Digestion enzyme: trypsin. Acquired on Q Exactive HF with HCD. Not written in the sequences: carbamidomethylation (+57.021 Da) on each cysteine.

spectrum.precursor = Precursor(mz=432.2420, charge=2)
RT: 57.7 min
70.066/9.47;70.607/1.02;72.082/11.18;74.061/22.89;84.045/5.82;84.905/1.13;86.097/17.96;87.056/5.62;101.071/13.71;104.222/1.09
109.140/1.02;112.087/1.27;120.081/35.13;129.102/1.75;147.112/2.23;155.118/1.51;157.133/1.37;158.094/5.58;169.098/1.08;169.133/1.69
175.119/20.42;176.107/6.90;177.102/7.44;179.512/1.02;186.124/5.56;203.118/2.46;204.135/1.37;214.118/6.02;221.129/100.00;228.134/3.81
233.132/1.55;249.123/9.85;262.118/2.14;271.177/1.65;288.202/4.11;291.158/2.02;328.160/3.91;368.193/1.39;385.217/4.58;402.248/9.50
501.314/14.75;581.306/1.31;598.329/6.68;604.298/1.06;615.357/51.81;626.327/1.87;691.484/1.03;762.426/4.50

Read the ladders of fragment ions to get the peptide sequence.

The 2+ precursor at m/z 432.2420 corresponds to a neutral mass of 862.469 Da.

From a start of water plus a proton (19.018), the y ions read from the C-terminal end:
y1 175.119: +156.101 = R
y2 288.202: +113.083 = L/I
y3 402.248: +114.046 = N
y4 501.314: +99.066 = V
y5 615.357: +114.043 = N
y6 762.426: +147.069 = F
The whole peptide (MH+) lies 101.05 above the last y ion, matching T

The peptide comes out as TFNVNLR, calculated mass 862.466 Da. The mass differences alone cannot distinguish L from I.

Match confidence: 99%
Peaks accounted for: 221.129 a2, 615.357 y5, 120.081 imm(F), 74.061 a1, 175.119 y1, 86.097 imm(L/I), 501.314 y4, 72.082 imm(V), 249.123 b2, 402.248 y3, 598.329 y5-NH3, 214.118 int NV, 87.056 imm(N), 158.094 y1-NH3, 186.124 int NV-CO, 385.217 y3-NH3, 762.426 y6, 288.202 y2, 328.160 int NVN, 228.134 int NL, 262.118 int FN, 271.177 y2-NH3, 112.087 imm(R-NH3)